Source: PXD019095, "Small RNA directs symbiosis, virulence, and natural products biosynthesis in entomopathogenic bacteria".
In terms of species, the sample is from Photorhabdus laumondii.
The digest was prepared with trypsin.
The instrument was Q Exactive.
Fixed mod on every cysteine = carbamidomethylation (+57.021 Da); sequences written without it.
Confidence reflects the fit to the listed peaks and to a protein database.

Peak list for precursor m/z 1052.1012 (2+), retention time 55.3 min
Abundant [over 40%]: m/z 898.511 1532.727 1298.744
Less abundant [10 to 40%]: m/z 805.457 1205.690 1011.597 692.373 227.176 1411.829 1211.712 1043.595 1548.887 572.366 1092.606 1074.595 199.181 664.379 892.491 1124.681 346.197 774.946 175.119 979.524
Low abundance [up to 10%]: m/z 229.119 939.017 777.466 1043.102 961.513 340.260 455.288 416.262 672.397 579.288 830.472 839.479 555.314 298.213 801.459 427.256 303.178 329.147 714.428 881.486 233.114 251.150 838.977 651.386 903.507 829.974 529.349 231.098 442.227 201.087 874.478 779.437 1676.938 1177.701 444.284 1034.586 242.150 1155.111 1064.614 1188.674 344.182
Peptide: LLAEQHLSSLLPSGQILQR 99%
Mods: none
Monoisotopic mass: 2102.1848 Da
Precursor error: +1.5 ppm
Cleavages seen: 16 of 18
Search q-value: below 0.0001
Protein match: Histidine ammonia-lyase (hutH, Q7N296)
Species: Photorhabdus laumondii
Neutral mass: 2102.188 Da
Identified fragments: 175.119 y1+ | 303.178 y2+ | 416.262 y3+ | 529.349 y4+ | 714.428 y6+ | 801.459 y7+ | 898.511 y8+ | 1011.597 y9+ | 1124.681 y10+ | 1211.712 y11+ | 1298.744 y12+ | 1411.829 y13+ | 1548.887 y14+ | 774.946 y14++ | 1676.938 y15+ | 838.977 y15++ | 939.017 y17++ | 227.176 b2+ | 298.213 b3+ | 427.256 b4+ | 555.314 b5+ | 692.373 b6+ | 805.457 b7+ | 892.491 b8+ | 979.524 b9+ | 1092.606 b10+ | 1205.690 b11+ | 881.486 y8-NH3+ | 829.974 y15-H2O++ | 874.478 b8-H2O+ | 961.513 b9-H2O+ | 1074.595 b10-H2O+ | 1188.674 b11-NH3+ | 199.181 a2+ | 664.379 a6+ | 777.466 a7+ | 1064.614 a10+ | 1177.701 a11+ | 1043.102 prec-H2O++ | 1043.595 prec-NH3++ | 201.087 int(AE) | 242.150 int(QI) | 251.150 int(HL) | 329.147 int(AEQ) | 442.227 int(LAEQ) | 830.472 y15-H2O++ 13C | 839.479 y15++ 13C